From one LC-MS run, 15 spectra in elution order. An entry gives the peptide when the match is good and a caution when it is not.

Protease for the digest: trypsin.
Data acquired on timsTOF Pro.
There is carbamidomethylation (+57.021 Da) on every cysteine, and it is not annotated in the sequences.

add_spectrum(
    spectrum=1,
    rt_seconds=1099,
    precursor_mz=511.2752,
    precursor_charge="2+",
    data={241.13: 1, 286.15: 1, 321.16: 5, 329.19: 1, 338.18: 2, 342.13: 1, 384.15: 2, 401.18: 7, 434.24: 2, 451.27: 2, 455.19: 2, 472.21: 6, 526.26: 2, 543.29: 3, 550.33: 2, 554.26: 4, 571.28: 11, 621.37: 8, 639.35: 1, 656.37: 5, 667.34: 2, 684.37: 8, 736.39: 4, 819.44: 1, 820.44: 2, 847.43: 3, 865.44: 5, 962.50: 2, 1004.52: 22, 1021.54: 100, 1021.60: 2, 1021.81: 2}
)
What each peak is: precursor 1021.54 | b5 571.28 | b6 684.37 | b4 472.21 | y7 865.44 | a6 656.37 | y2-NH3 321.16 | b5-NH3 554.26 | y6 736.39 | a5 543.29 | b7 847.43 | b6-NH3 667.34 | y3 451.27 | b4-NH3 455.19 | y3-NH3 434.24 | y4 550.33 | y2 338.18 | a7 819.44 | b2 286.15
Peptide: REGEVLYR [good]

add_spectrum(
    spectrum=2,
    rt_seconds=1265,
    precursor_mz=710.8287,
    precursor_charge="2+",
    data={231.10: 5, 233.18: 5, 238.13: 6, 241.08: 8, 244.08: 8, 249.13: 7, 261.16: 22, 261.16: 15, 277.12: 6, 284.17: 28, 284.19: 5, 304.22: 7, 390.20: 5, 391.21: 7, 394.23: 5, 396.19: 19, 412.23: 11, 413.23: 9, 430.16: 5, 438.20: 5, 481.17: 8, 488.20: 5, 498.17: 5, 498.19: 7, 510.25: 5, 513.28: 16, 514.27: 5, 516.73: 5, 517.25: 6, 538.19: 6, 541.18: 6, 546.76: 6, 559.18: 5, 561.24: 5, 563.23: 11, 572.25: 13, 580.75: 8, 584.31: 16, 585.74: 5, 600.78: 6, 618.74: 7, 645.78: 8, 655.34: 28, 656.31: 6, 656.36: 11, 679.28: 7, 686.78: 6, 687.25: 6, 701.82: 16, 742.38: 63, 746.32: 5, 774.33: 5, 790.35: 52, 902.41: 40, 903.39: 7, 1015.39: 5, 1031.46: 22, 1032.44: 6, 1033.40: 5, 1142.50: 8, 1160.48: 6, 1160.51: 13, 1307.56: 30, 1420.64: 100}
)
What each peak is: none made
Peptide: not identified

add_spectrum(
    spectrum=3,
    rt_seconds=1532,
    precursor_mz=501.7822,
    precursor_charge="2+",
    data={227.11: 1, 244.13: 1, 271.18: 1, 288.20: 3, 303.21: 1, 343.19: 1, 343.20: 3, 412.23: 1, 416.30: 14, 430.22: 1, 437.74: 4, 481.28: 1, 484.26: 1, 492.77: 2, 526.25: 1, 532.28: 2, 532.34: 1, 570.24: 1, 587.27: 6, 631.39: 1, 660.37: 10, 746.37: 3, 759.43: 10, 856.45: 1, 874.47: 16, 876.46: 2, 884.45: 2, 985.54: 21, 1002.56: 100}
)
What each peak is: precursor 1002.56 | y3 416.30 | y5 660.37 | b5 587.27 | b3 343.20 | precursor-H2O^2+ 492.77 | y2 303.21 | b5-NH3 570.24 | b7 856.45
Peptide: ITQEDIRK [tentative]

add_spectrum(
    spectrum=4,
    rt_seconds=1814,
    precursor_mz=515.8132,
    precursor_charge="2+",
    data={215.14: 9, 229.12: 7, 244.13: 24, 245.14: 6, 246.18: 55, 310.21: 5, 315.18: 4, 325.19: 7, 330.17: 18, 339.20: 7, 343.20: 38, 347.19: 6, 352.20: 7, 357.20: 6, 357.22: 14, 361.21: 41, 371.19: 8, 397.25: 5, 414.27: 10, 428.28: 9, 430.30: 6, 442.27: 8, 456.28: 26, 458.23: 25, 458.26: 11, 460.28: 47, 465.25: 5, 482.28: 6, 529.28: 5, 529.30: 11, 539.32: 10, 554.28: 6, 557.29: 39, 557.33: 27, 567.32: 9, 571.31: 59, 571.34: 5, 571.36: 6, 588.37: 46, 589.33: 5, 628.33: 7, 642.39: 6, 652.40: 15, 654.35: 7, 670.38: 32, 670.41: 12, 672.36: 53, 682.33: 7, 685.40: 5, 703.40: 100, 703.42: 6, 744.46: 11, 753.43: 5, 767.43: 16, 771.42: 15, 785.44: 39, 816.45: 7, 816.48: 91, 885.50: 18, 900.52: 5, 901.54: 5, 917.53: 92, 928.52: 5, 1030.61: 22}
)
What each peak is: y6 703.40 | y8 917.53 | y7 816.48 | y2 246.18 | y4 460.28 | y5 588.37 | y3 361.21 | b7 785.44 | y3-H2O 343.20 | internal-LDKV 456.28 | internal-DKVD 458.23 | precursor 1030.61 | internal-TLD 330.17 | b7-H2O 767.43 | b6-H2O 652.40 | b6 670.41 | internal-TLDK 458.26 | b2 215.14 | y4-H2O 442.27 | y6^2+ 352.20 | b3-H2O 310.21 | b5 571.34 | y6-H2O 685.40
Peptide: LTLDKVDVK [good]

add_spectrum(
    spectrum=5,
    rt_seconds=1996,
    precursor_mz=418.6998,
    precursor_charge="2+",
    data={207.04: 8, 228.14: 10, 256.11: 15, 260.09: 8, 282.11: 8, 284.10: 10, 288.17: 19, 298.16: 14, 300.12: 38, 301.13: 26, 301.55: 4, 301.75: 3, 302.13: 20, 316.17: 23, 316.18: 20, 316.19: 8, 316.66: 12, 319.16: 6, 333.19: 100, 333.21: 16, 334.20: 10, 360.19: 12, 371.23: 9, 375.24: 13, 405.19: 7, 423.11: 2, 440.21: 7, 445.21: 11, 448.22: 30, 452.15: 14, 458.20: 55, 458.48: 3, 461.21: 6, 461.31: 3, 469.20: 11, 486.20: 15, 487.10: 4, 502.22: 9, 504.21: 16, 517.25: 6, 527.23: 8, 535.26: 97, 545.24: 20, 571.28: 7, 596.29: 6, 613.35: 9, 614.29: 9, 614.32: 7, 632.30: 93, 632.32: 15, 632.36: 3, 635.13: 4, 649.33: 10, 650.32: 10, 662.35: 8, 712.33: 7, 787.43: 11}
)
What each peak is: y2 333.19 | y4 535.26 | y5 632.30 | internal-PSD 300.12 | y3 448.22 | y2-NH3 316.17 | b5 504.21 | b5-H2O 486.20 | y5^2+ 316.66 | y5-H2O 614.29 | internal-PSD-H2O 282.11 | y4-H2O 517.25
Peptide: GFPSDWK [tentative]

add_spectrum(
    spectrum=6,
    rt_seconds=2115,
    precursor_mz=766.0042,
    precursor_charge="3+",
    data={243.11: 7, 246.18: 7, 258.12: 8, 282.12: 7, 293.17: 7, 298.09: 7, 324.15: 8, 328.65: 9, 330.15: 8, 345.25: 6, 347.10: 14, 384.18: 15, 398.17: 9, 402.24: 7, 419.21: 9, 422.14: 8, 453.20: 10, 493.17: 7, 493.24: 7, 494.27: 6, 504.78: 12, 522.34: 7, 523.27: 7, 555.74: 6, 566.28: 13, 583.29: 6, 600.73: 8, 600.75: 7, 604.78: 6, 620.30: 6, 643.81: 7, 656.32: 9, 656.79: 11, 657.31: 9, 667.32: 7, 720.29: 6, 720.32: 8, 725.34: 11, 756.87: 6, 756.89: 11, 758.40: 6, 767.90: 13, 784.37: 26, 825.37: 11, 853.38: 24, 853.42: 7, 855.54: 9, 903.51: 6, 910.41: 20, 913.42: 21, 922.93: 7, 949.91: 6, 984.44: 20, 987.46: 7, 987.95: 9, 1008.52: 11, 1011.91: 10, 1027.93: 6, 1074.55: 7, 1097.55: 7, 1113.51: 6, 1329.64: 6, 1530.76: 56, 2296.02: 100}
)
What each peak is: precursor 2296.02 | y7 784.37 | b7 853.38 | y8 913.42 | y9 984.44 | b8 910.41 | y7-NH3^2+ 384.18 | internal-EGC 347.10 | b4 566.28 | b11^2+ 656.79 | y6 656.32 | y6^2+ 328.65 | b2 324.15 | y19^3+ 720.32 | internal-GSH 282.12 | b5 667.32 | y10 1097.55 | y11-H2O^2+ 604.78
Peptide: HWELTGEGCEIAEQGSHEAR [firm]

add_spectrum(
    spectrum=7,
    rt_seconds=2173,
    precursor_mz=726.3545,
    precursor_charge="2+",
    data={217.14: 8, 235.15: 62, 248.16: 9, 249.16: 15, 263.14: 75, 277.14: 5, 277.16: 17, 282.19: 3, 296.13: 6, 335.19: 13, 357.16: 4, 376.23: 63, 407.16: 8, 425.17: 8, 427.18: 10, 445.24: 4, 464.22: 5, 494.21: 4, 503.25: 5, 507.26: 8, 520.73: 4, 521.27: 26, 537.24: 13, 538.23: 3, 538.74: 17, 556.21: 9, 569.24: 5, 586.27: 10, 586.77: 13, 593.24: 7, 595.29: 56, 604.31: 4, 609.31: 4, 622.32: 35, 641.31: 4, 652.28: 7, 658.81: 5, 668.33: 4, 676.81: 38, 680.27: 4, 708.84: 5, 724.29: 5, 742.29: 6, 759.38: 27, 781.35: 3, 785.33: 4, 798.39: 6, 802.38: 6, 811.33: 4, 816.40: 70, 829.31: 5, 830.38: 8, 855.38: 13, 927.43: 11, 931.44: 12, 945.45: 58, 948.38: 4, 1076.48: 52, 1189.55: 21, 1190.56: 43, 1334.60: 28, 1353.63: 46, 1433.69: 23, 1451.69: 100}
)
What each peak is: none made
Peptide: unassigned

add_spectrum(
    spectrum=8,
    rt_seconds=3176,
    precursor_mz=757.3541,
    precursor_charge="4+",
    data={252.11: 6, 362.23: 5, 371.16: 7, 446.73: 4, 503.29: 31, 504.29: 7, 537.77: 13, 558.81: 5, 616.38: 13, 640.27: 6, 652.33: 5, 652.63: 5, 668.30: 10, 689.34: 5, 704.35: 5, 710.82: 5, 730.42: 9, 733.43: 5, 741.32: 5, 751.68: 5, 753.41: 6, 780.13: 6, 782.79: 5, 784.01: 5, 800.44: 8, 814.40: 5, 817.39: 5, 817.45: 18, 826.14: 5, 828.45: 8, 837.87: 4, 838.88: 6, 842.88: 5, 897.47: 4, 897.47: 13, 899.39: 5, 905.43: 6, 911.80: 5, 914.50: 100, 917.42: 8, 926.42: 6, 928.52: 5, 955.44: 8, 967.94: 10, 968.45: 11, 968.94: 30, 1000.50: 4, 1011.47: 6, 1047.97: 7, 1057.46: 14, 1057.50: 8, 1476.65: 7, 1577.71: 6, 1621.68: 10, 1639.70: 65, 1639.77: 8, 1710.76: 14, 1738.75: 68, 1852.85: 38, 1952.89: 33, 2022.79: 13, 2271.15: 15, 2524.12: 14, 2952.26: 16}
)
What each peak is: y9 914.50 | b14 1738.75 | b13 1639.70 | b16 1952.89 | y5 503.29 | y8 817.45 | b21 2524.12 | a14 1710.76 | y6 616.38 | y10^2+ 537.77 | y9-NH3 897.47 | b16-NH3^2+ 968.45 | b16-H2O^2+ 967.94 | b13-H2O 1621.68 | y7 730.42 | b15-H2O^2+ 917.42 | y10-NH3 1057.50 | b12 1476.65 | b17-H2O^2+ 1047.97 | b3-H2O 371.16 | b2 252.11 | b15^2+ 926.42
Peptide: HNHGFM[+15.9949]WNEHLGYVLTCPSNLGTGLR [good]

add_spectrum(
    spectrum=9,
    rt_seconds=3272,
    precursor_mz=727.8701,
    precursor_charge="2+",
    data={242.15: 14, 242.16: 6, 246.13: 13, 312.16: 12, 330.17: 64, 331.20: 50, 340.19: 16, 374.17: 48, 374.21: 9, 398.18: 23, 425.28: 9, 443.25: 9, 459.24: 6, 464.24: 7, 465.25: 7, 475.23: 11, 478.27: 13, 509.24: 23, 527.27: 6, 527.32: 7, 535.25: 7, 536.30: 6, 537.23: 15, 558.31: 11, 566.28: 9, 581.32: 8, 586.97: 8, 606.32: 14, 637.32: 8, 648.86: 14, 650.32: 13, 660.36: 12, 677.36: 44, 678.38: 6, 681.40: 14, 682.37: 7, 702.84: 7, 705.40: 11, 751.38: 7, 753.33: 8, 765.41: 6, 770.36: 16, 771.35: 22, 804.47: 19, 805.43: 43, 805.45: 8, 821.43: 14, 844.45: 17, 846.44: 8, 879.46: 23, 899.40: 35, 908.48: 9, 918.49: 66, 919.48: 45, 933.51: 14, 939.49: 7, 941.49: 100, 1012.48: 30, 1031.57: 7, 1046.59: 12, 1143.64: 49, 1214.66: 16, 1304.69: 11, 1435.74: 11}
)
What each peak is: b3 330.17 | y7 899.40 | y8 1012.48 | y6 770.36 | b3-H2O 312.16 | b4 443.25 | y4 566.28 | y6-NH3 753.33
Peptide: TDLLLEGFNNYR [fair]

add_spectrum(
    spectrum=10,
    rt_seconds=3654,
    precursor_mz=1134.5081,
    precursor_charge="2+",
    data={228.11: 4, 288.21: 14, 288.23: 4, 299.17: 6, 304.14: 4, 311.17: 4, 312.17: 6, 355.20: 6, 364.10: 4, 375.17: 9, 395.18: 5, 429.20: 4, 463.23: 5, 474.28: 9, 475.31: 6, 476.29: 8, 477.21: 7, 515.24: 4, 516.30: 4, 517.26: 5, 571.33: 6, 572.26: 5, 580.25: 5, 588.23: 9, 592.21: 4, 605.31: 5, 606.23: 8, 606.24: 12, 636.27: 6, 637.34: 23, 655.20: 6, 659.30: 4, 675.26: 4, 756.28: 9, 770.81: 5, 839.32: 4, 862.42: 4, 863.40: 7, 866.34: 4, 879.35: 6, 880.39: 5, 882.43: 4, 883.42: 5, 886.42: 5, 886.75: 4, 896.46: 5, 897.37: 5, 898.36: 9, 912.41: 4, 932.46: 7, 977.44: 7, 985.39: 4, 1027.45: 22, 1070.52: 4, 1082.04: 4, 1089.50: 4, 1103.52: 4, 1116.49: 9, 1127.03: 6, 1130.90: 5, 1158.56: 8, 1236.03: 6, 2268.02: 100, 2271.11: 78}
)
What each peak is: y17^2+ 1027.45 | y2 288.21 | b5 606.24 | b5-H2O 588.23 | y3 474.28 | b3 375.17 | b8-H2O 879.35 | b8 897.37 | y8 1070.52 | y6 882.43 | b6-H2O 675.26
Peptide: LTCACSGFTLSSTNM[+15.9949]FWIR [good]; else LTCACSGFTLSSTNMFW[+15.9949]IR [speculative]
The fragments leave the site open.

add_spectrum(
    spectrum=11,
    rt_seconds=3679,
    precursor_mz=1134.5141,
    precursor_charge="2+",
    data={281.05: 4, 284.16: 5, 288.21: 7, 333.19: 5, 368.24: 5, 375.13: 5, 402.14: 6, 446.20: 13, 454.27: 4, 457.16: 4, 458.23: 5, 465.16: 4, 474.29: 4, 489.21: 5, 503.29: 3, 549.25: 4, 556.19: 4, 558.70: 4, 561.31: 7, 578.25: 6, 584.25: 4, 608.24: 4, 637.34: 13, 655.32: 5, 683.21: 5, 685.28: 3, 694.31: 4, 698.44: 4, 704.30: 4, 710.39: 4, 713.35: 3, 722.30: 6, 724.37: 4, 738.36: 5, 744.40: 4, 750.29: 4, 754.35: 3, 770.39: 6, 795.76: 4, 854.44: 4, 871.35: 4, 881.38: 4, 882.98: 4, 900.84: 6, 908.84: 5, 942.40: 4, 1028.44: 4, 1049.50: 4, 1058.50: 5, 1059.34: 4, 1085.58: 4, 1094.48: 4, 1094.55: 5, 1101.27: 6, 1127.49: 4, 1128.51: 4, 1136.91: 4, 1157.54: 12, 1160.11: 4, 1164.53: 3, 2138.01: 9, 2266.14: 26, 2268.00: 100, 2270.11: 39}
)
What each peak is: precursor 2268.00 | b4 446.20 | y9 1157.54 | y2 288.21 | b7 750.29 | y3 474.29
Peptide: LTCACSGFTLSSTNM[+15.9949]FWIR [tentative]

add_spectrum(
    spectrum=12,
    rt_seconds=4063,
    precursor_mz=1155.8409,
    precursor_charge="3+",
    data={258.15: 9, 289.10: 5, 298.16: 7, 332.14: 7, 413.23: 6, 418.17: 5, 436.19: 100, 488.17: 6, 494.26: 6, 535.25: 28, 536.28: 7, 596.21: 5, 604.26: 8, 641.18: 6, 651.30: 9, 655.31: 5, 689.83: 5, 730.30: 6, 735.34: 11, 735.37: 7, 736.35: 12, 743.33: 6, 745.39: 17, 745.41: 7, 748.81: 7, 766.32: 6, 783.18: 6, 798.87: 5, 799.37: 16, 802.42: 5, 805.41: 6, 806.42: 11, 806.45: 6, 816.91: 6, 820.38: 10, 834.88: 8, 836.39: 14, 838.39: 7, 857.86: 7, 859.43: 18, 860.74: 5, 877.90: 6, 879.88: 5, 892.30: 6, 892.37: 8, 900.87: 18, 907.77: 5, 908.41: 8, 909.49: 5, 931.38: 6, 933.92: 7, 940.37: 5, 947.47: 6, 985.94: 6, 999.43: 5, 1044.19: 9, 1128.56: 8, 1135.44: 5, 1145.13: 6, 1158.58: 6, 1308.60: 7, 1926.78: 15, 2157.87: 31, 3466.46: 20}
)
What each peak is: y3 436.19 | y4 535.25 | y8 859.43 | y6 745.39 | y2-H2O 258.15 | y14^2+ 748.81 | y7 802.42 | y3-H2O 418.17
Peptide: [-17.0265]-QHWGSSISDVMICAGGAGATSCMGDSGGPLVCEK [tentative]

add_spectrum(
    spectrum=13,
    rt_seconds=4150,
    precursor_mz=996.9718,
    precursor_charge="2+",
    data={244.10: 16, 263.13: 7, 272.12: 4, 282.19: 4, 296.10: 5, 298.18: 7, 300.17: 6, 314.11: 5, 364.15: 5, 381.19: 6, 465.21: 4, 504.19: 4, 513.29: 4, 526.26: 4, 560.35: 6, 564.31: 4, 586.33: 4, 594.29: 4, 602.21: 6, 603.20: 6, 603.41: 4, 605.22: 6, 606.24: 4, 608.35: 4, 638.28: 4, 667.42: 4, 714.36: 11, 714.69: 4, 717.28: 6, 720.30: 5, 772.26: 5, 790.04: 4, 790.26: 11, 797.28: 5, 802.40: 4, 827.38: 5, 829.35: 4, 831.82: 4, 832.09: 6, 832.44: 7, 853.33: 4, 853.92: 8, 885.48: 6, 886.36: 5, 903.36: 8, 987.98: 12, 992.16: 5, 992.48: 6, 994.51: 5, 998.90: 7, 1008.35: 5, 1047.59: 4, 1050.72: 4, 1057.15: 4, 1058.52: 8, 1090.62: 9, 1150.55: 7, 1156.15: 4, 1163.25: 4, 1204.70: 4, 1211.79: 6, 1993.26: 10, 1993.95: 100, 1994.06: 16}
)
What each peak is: b3 244.10 | precursor-H2O^2+ 987.98 | y10 1090.62 | b10 903.36 | b7 602.21 | b9-H2O 772.26
Peptide: AGDADGDGMLGLDEFAVLVK [tentative]

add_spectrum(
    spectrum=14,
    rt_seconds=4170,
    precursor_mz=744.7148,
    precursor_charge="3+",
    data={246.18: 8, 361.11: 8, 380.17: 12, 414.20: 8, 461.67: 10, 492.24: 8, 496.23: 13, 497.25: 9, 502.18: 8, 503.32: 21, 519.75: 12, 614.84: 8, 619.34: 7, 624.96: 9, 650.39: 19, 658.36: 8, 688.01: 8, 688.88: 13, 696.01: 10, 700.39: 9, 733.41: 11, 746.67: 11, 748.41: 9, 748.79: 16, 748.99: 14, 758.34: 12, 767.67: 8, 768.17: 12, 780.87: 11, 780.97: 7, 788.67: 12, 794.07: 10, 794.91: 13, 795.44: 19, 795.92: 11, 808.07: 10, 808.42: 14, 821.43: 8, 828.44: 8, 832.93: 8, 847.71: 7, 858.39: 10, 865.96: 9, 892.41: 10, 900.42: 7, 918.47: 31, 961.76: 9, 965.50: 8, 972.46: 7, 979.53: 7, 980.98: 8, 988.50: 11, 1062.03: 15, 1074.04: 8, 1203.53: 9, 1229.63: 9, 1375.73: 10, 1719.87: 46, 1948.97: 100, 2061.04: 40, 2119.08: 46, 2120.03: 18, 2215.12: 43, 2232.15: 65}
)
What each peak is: y17 1948.97 | precursor 2232.15 | y15 1719.87 | y19 2119.08 | b5-NH3 496.23 | b7 758.34 | b16-NH3^2+ 892.41 | y12 1375.73 | y2 246.18 | y11^2+ 614.84 | internal-NDM 361.11 | y6-NH3 619.34
Peptide: LGINDMNVFNHELVFGVSVK [good]

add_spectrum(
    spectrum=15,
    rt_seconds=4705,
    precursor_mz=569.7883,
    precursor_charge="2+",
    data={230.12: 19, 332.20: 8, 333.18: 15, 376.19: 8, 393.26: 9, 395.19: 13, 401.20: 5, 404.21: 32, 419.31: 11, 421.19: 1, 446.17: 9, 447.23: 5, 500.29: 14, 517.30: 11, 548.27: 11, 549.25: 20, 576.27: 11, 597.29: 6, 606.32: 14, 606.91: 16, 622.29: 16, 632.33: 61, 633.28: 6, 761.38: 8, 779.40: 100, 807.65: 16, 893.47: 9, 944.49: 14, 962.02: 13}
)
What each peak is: y7 779.40 | y6 632.33 | y4 404.21 | b5 622.29 | y5 517.30 | y7-H2O 761.38 | a3 332.20
Peptide: YPVFDLEAGK [fair]